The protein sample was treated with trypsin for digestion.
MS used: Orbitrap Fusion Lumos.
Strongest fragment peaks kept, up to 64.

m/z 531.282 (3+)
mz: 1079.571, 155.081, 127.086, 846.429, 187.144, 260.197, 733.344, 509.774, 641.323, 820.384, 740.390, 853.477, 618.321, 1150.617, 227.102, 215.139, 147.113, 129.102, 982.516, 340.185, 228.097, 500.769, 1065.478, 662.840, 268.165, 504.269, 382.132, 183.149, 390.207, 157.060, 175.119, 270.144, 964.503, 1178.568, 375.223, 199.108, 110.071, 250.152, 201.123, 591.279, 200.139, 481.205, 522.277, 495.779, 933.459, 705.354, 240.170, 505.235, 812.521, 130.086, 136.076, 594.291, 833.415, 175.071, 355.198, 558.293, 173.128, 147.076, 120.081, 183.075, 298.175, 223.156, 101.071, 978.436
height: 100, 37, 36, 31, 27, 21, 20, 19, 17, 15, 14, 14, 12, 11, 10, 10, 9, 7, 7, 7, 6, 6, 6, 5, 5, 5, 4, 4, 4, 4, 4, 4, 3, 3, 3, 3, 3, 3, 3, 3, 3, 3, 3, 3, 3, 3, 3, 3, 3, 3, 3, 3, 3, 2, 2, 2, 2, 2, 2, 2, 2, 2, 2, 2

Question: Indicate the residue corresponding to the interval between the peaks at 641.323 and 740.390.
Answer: The step is 99.067; valine (V) has residue mass 99.068 and matches it.

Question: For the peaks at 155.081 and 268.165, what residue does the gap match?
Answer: The spacing of 113.084 matches leucine or isoleucine (L/I), whose residue mass is 113.084.

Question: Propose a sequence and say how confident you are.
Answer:
1. GPLSSAPEIVHEDLK | 99%

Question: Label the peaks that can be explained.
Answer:
ion	m/z
imm(H)	110.07
a2	127.09
y1-H2O	129.10
y1-NH3	130.09
SS-CO internal	147.08
y1	147.11
b2	155.08
SS-H2O internal	157.06
LS-CO internal	173.13
SS internal	175.07
PE-CO internal	199.11
LS internal	201.12
PE internal	227.10
a3	240.17
b3-H2O	250.15
y2	260.20
b3	268.17
PLS internal	298.18
PEI internal	340.19
b4	355.20
y3	375.22
HED internal	382.13
VHED internal	481.21
y4	504.27
y5	641.32
y12^2	662.84
PEIVHE internal	705.35
y6	740.39
y7	853.48
y8-H2O	964.50
y8	982.52
y9	1079.57
y10	1150.62